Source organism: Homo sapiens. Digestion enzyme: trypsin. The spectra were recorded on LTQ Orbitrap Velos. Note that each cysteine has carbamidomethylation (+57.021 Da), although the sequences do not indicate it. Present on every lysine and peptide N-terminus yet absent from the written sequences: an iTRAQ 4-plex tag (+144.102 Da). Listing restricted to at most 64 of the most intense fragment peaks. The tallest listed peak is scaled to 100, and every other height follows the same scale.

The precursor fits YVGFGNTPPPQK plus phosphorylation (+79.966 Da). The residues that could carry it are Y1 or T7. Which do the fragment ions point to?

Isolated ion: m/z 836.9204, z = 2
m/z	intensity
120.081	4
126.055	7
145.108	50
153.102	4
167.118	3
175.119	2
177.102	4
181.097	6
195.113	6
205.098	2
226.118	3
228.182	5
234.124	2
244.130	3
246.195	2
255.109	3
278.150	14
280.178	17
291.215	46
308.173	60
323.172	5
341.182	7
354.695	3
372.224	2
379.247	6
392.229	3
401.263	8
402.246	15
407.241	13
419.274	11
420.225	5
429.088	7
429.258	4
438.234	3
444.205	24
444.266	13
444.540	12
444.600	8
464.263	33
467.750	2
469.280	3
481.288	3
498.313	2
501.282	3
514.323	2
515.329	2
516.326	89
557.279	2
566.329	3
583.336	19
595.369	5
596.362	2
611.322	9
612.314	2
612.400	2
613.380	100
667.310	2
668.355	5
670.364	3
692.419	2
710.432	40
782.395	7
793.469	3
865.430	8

T7 bears the modification, and the peptide is YVGFGNT(ph)PPPQK. Evidence: b1 at 308.173, b2 at 407.241 and b3 at 464.263. Fits T7. Does not fit Y1.

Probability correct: 0.99
Fragment assignments:
imm F 120.081
cleaved tag 145.108
internal PP-CO 167.118
internal GF-CO 177.102
internal PP 195.113
internal GF 205.098
internal PQ 226.118
a1 280.178
y1 291.215
b1 308.173
internal PPQ 323.172
a2 379.247
y2-H2O 401.263
y2-NH3 402.246
b2 407.241
y2 419.274
internal PPPQ 420.225
b3 464.263
y3-H2O 498.313
y3 516.326
y4-H2O 595.369
y4 613.380
b5 668.355
y5 710.432
b6 782.395
y6-H3PO4 793.469
b7-H3PO4 865.430